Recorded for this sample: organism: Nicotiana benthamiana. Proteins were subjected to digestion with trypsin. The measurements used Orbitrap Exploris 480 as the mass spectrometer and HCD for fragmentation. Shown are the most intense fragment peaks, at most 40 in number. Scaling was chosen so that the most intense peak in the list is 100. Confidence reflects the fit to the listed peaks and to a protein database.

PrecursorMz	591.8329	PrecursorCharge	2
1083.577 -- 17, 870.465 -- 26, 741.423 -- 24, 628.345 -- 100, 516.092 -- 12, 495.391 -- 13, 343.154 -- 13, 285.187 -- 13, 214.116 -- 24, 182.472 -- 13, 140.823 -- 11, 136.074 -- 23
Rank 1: VGGVEIPNNKR 99%
Mods: none
Molecular formula: C50H87N17O16
Monoisotopic mass: 1181.6517 Da
Mass error: -0.4 ppm
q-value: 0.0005
Measured neutral mass: 1181.651 Da
Peak identities: 214.116 b3, 343.154 int GGVE, 628.345 y5, 741.423 y6, 870.465 y7, 1083.577 y10